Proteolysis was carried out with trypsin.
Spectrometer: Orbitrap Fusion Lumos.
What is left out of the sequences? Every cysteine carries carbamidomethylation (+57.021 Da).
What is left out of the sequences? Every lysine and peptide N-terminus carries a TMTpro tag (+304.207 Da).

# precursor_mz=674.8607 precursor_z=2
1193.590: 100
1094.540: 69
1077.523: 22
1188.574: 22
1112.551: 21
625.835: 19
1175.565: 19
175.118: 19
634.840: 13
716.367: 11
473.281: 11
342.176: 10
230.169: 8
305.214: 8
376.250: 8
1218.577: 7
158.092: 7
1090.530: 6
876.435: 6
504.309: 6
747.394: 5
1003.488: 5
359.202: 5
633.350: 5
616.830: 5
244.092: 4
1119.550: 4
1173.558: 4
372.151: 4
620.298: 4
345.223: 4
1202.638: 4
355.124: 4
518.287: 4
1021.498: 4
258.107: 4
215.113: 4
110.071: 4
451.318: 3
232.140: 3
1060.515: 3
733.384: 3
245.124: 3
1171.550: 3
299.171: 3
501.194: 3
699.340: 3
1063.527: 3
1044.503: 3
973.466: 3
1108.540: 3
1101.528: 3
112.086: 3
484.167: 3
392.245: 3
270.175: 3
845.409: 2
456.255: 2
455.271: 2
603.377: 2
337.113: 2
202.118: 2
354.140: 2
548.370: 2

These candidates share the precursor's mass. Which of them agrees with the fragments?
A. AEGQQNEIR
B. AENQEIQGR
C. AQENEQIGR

Answer: C
Count of matched b and y ions: 3 for A, 7 for B and 12 for C.

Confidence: 0.99
Peak labels: y1 (175.118), y6 (716.367), y4 (473.281), intact tag (305.214), b1 (376.250), y1-NH3 (158.092), b5 (876.435), b2 (504.309), b4 (747.394), b3 (633.350), y3 (345.223), y2-NH3 (215.113), y2 (232.140), y6-NH3 (699.340), y8 (973.466), imm. R-NH3 (112.086), y7 (845.409), y4-NH3 (456.255), y4-H2O (455.271)